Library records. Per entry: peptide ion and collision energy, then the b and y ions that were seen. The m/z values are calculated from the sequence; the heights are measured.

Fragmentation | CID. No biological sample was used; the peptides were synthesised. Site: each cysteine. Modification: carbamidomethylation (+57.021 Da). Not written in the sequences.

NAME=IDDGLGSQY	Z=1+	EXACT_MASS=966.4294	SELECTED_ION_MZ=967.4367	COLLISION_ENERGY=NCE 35
      Mass          I assignment
   310.140         20         y2
   397.172         20         y3
   401.167         60         b4
   454.193         70         y4
   514.251         70         b5
   567.277         50         y5
   571.272         80         b6
   624.299         70         y6
   658.304        160         b7
   739.326        120         y7
   786.363        999         b8
   854.353         20         y8

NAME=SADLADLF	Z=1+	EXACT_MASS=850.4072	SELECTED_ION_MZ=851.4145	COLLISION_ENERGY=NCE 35
      Mass          I assignment
   387.187         10         b4
   458.225         60         b5
   465.234         10         y4
   573.251        130         b6
   578.318         10         y5
   686.336        999         b7
   693.345         20         y6

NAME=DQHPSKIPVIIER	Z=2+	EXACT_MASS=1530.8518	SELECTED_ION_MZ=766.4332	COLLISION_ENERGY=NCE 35
      Mass          I assignment
   304.162         10         y2
   347.169         20      b6^2+
   363.729         20      y6^2+
   381.152        160         b3
   417.246         20         y3
   530.330         20         y4
   576.361        100     y10^2+
   644.890        210     y11^2+
   693.331         40         b6
   708.920        400     y12^2+
   726.451        350         y6
   806.416         40         b7
   839.535        140         y7
   967.630         60         y8
  1002.537         10         b9
  1054.662        120         y9
  1115.621         20        b10
  1151.715        999        y10
  1228.705         20        b11
  1357.747         40        b12

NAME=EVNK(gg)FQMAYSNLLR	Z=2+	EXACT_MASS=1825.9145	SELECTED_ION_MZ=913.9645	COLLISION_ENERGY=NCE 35
      Mass          I assignment
   288.203         70         y2
   401.287         80         y3
   484.255         20      y8^2+
   515.330        190         y4
   585.299         70         b4
   602.362        829         y5
   613.287         10      b9^2+
   621.819         10     y10^2+
   713.825         20     b11^2+
   732.367        100         b5
   742.888        250     y11^2+
   765.425        999         y6
   799.909        659     y12^2+
   826.909         20     b13^2+
   836.462        909         y7
   849.443         80     y13^2+
   860.426        170         b6
   967.503        889         y8
   991.467        140         b7
  1062.504        200         b8
  1095.562        919         y9
  1225.567        230         b9
  1242.630        859        y10
  1312.599         50        b10
  1426.642         20        b11
  1484.768         50        y11
  1539.726         40        b12
  1598.811         20        y12
  1652.810        100        b13

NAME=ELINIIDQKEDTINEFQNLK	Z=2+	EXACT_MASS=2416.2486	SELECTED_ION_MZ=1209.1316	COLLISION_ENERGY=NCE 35
      Mass          I assignment
   374.240         36         y3
   470.261        109         b4
   502.298         91         y4
   583.345        127         b5
   598.830         18     b10^2+
   649.367        236         y5
   696.429        127         b6
   739.878         18     y12^2+
   763.409         54     b13^2+
   778.409         91         y6
   803.907        218     y13^2+
   811.456        145         b7
   820.430         73     b14^2+
   861.421         91     y14^2+
   884.952         73     b15^2+
   892.452        272         y7
   917.963         54     y15^2+
   939.515        109         b8
   958.486         73     b16^2+
   974.505         54     y16^2+
  1005.536        400         y8
  1022.515        109     b17^2+
  1031.526        291     y17^2+
  1067.609        127         b9
  1079.537         91     b18^2+
  1088.068        236     y18^2+
  1106.584        345         y9
  1136.079        218     b19^2+
  1144.610        999     y19^2+
  1196.652        145        b10
  1221.611        309        y10
  1311.679        236        b11
  1350.654        636        y11
  1412.727         91        b12
  1478.749        363        y12
  1525.811        145        b13
  1606.807        472        y13
  1721.834        381        y14
  1768.896         36        b15
  1834.918        309        y15
  1915.965        109        b16